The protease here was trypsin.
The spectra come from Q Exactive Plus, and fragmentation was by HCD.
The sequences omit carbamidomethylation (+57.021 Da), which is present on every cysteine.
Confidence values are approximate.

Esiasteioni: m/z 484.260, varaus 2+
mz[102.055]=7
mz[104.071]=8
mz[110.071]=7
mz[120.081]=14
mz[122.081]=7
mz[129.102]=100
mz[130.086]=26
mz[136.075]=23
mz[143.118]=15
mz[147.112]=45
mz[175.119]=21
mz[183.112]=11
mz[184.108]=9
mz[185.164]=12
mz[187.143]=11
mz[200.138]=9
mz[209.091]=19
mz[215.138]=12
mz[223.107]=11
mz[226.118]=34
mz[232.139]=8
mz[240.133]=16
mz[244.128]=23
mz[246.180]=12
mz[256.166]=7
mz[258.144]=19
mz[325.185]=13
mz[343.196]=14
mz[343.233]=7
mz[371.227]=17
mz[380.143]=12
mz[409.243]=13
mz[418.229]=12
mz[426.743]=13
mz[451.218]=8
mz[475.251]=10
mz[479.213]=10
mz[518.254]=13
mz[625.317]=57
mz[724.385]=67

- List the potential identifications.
  DKVSEYVK (prob. 99%)

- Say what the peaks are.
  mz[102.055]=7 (imm. E)
mz[104.071]=8 (?)
mz[110.071]=7 (?)
mz[120.081]=14 (?)
mz[122.081]=7 (?)
mz[129.102]=100 (y1-H2O)
mz[130.086]=26 (y1-NH3)
mz[136.075]=23 (imm. Y)
mz[143.118]=15 (?)
mz[147.112]=45 (y1)
mz[175.119]=21 (?)
mz[183.112]=11 (?)
mz[184.108]=9 (?)
mz[185.164]=12 (?)
mz[187.143]=11 (?)
mz[200.138]=9 (?)
mz[209.091]=19 (?)
mz[215.138]=12 (?)
mz[223.107]=11 (?)
mz[226.118]=34 (b2-H2O)
mz[232.139]=8 (?)
mz[240.133]=16 (?)
mz[244.128]=23 (b2)
mz[246.180]=12 (y2)
mz[256.166]=7 (?)
mz[258.144]=19 (?)
mz[325.185]=13 (b3-H2O)
mz[343.196]=14 (b3)
mz[343.233]=7 (?)
mz[371.227]=17 (?)
mz[380.143]=12 (int(SEY))
mz[409.243]=13 (y3)
mz[418.229]=12 (y7-NH3^2)
mz[426.743]=13 (y7^2)
mz[451.218]=8 (?)
mz[475.251]=10 (precursor-H2O^2)
mz[479.213]=10 (int(VSEY))
mz[518.254]=13 (?)
mz[625.317]=57 (y5)
mz[724.385]=67 (y6)

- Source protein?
  tRNA (guanine-N(7)-)-methyltransferase (AXG93_2253s1190, A0A176VS63), residues 142 to 149.